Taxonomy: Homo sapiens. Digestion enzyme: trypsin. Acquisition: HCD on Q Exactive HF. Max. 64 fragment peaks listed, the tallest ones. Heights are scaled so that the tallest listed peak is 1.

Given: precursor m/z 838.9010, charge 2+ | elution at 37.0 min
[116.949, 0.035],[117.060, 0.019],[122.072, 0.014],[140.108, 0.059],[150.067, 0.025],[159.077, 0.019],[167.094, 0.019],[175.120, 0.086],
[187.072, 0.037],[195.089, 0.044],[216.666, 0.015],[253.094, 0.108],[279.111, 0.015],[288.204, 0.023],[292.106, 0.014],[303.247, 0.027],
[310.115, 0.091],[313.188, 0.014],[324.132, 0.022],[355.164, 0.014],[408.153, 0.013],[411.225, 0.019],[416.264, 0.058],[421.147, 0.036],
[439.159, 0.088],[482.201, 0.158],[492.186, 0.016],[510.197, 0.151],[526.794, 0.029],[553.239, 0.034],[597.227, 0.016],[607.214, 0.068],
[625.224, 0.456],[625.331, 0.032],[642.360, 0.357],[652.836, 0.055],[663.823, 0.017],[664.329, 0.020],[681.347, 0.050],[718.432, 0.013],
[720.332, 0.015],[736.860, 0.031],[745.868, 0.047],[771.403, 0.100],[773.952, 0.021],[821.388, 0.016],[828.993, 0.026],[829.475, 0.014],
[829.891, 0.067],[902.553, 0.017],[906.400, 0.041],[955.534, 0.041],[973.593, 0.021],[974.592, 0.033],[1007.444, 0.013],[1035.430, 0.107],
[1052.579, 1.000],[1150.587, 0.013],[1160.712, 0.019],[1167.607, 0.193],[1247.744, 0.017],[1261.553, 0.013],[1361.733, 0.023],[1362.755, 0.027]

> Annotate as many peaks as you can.
175.120 (y1), 288.204 (y2), 416.264 (y3), 642.360 (y5), 771.403 (y6), 955.534 (y7), 1052.579 (y8), 526.794 (y8^2), 1167.607 (y9), 652.836 (y10^2), 681.347 (y11^2), 745.868 (y12^2), 187.072 (b2), 510.197 (b5), 625.224 (b6), 906.400 (b8), 625.331 (y5-NH3), 1150.587 (y9-NH3), 736.860 (y12-H2O^2), 492.186 (b5-H2O), 607.214 (b6-H2O), 159.077 (a2), 482.201 (a5), 597.227 (a6), 829.891 (parent-H2O^2), 167.094 (int(GH-CO)), 195.089 (int(GH)), 253.094 (int(HD)), 310.115 (int(GHD)), 324.132 (int(EGH)), 355.164 (int(PEQ)), 411.225 (int(PK[Propionyl]E)), 439.159 (int(EGHD))

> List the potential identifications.
GEEGHDPK[Propionyl]EPEQLR, highly likely, 90%

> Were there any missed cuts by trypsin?
None present.

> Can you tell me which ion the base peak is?
At m/z 1052.579: y8, corresponding to the last 8 residues (PKEPEQLR), charge 1+.

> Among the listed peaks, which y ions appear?
y1, y2, y3, y5, y6, y7, y8, y9, y10, y11 and y12.